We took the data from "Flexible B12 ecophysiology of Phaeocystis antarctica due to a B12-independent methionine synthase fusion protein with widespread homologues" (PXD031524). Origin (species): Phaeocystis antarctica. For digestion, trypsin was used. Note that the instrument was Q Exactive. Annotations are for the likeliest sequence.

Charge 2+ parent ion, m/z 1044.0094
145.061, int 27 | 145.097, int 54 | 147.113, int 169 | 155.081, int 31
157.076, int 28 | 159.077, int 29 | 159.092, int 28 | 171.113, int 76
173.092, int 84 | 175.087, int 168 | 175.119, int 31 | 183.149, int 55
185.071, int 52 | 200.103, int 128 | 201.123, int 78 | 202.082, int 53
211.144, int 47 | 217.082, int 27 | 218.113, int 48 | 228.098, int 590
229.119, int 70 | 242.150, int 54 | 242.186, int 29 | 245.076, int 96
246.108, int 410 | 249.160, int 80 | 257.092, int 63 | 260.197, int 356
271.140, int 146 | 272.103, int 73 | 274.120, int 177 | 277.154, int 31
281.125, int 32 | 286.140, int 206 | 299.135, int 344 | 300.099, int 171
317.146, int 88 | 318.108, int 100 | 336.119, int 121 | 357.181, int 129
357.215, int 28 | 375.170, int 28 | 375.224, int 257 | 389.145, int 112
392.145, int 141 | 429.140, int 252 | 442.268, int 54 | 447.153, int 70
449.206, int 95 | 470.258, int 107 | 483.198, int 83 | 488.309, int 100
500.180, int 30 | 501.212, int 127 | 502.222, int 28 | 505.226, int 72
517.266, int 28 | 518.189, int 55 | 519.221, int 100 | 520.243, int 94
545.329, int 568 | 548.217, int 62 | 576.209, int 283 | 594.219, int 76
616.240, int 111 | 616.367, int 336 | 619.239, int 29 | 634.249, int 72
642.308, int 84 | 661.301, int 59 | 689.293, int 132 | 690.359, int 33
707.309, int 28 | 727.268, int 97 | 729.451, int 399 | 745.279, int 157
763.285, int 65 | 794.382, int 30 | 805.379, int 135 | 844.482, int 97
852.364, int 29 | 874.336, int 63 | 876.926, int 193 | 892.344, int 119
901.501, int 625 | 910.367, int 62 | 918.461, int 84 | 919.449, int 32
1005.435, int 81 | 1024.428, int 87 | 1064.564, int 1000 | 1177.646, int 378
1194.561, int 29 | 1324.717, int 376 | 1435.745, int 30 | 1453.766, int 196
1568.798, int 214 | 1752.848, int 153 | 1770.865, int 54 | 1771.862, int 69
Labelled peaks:
- 147.113: y1 +K
- 260.197: y2 +L
- 375.224: y3 +D
- 488.309: y4 +L
- 545.329: y5 +G
- 616.367: y6 +A
- 729.451: y7 +L
- 844.482: y8 +D
- 901.501: y9 +G
- 1064.564: y10 +Y
- 1177.646: y11 +I
- 1324.717: y12 +F
- 1453.766: y13 +E
- 1568.798: y14 +D
- 1770.865: y15 +W[+15.9949]
- 145.061: b2 +SG
- 246.108: b3 +T
- 317.146: b4 +A
- 519.221: b5 +W[+15.9949]
- 634.249: b6 +D
- 763.285: b7 +E
- 910.367: b8 +F
- 242.186: y2-H2O
- 357.215: y3-H2O
- 1435.745: y13-H2O
- 1752.848: y15-H2O
- 876.926: y15-H2O²⁺
- 228.098: b3-H2O
- 299.135: b4-H2O
- 501.212: b5-H2O
- 616.240: b6-H2O
- 745.279: b7-H2O
- 892.344: b8-H2O
- 1005.435: b9-H2O
- 218.113: a3
- 145.097: internal TA-CO
- 155.081: internal TA-H2O
- 159.077: internal GT
- 171.113: internal GL
- 173.092: internal TA
- 201.123: internal DL-CO
- 217.082: internal DE-CO
- 229.119: internal DL
- 242.150: internal LAG
- 245.076: internal DE
- 249.160: internal IY-CO
- 274.120: internal AW[+15.9949]
- 277.154: internal IY
- 286.140: internal GDL
- 318.108: internal W[+15.9949]D
- 336.119: internal YGD
- 357.181: internal GDLA
- 375.170: internal TAW[+15.9949]
- 389.145: internal AW[+15.9949]D
- 392.145: internal DEF
- 429.140: internal W[+15.9949]DE-H2O
- 447.153: internal W[+15.9949]DE
- 449.206: internal IYGD
- 518.189: internal AW[+15.9949]DE
- 594.219: internal W[+15.9949]DEF
- 159.092: W immonium
- 1771.862: y15+i
First choice: SGTAW[+15.9949]DEFIYGDLAGLDLK [probable]
Modifications: oxidation on W5 | Precursor mass error: +7.1 ppm | Organism: Phaeocystis antarctica | Order not fixed by the main ion series: S1-G2